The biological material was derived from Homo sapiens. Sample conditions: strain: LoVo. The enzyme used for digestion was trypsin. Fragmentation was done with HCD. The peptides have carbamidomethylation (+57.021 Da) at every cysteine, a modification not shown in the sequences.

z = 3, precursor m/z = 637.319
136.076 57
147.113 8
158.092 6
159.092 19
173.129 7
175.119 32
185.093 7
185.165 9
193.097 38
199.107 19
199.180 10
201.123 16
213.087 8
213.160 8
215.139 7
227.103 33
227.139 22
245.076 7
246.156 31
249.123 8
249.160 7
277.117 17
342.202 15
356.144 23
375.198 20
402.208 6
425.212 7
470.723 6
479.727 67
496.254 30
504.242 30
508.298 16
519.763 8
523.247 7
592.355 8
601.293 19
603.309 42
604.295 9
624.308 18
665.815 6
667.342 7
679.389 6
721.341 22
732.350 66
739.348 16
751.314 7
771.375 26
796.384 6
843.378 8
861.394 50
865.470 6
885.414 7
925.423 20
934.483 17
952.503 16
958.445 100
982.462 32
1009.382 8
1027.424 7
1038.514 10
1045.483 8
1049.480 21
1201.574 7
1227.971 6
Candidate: (carb)-LKHGISWSPEEVEEAR [99%]
Mods: carbamylation on the N-terminus; Formula: C83H128N24O28; Calculated mass: 1908.9330 Da; Matched intensity: 55%; Backbone bonds with an ion: 11 of 15; Protein match: Zinc fingers and homeoboxes protein 2 (ZHX2, Q9Y6X8); Residues: 315-330
Fragment ions: y1 at 175.119; y2 at 246.156; y3 at 375.198; y4 at 504.242; y5 at 603.309; y6 at 732.350; y7 at 861.394; y8 at 958.445; y8 2+ at 479.727; y9 at 1045.483; y9 2+ at 523.247; b5 at 592.355; b6 at 679.389; b7 at 865.470; b8 at 952.503; y1-NH3 at 158.092; y7-H2O at 843.378; y8-H2O 2+ at 470.723; b8-H2O at 934.483; internal-IS-CO at 173.129; internal-SP at 185.093; internal-PE-CO at 199.107; internal-IS at 201.123; internal-PE at 227.103; internal-PEE at 356.144; immonium W at 159.092